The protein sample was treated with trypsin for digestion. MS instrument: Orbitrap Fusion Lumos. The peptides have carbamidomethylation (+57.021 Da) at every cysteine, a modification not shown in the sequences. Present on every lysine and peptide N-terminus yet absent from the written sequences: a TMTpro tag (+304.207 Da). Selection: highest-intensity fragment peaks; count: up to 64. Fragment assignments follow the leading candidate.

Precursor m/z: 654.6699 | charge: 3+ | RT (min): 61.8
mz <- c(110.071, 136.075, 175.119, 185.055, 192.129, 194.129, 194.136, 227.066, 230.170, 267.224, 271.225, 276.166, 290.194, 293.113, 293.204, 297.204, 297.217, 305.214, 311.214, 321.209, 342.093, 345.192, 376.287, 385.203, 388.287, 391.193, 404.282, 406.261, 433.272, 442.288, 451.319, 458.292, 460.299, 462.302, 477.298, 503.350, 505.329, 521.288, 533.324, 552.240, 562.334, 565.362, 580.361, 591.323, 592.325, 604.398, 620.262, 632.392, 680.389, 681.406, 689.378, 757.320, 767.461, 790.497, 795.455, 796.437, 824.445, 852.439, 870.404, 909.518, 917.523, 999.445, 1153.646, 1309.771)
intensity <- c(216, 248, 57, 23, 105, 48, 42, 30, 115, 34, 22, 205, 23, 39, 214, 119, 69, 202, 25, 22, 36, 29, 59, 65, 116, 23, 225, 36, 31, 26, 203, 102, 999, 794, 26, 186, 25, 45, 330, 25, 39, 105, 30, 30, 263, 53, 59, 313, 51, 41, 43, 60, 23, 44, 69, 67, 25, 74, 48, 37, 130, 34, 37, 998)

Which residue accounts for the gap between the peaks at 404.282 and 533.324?
The peaks are 129.042 apart, matching glutamate (E) with residue mass 129.043.

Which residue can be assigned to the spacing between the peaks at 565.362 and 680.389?
For a gap of 115.027, the match is aspartate (D), with residue mass 115.027.

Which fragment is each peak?
451.319	y1
565.362	y2
680.389	y3
404.282	b1
533.324	b2
632.392	b3
795.455	b4
376.287	a1
505.329	a2
604.398	a3
767.461	a4
136.075	immonium Y
305.214	tag ion

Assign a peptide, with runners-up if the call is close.
VEVYEDDQDNK (very strong, 99%)
Probably mixed in: VVPTTDHIDTEK (3+, m/z 655.04): b2 503.350, y2 580.361, y3 681.406, y4 796.437, y5 909.518, b6 917.523